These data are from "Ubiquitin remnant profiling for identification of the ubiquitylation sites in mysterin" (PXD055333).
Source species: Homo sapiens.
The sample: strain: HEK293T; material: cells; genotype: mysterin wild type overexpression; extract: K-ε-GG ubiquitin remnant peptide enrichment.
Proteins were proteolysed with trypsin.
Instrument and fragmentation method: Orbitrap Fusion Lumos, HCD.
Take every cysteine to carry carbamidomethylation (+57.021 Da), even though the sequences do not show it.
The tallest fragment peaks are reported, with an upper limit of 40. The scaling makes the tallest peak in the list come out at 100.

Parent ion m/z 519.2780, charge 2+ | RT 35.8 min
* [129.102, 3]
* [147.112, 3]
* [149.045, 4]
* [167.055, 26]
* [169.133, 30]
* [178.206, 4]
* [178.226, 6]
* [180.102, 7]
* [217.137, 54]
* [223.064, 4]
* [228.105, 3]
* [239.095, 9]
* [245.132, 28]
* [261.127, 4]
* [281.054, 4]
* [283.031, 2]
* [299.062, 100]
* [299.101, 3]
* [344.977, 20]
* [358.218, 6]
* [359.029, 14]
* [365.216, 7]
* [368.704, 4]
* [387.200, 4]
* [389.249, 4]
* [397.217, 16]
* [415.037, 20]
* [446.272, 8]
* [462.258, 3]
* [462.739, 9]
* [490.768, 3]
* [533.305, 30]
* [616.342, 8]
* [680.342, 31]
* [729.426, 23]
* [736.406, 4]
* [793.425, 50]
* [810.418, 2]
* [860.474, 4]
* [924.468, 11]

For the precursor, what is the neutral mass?
The calculation (m/z − 1.00728) × 2 returns 1036.541 Da.

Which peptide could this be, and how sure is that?
- LMLM[+15.9949]SGK[+114.0429]K: high, 98%

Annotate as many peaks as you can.
129.102 = y1-H2O+, 147.112 = y1+, 217.137 = a2+, 245.132 = b2+, 261.127 = int LM[+15.9949], 358.218 = b3+, 365.216 = y6-CH4SO++, 387.200 = int SGK[+114.0429], 389.249 = y2+, 397.217 = y6++, 446.272 = y3+, 462.739 = y7++, 533.305 = y4+, 616.342 = y5-CH4SO+, 680.342 = y5+, 729.426 = y6-CH4SO+, 793.425 = y6+, 924.468 = y7+

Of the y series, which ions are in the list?
y1, y2, y3, y4, y5, y6 and y7.

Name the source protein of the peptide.
E3 ubiquitin-protein ligase RNF213 (RNF213, Q63HN8), residues 1592 to 1599.

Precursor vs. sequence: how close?
Since the calculated m/z is 519.2777, the error works out to +0.5 ppm.

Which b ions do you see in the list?
b2 and b3.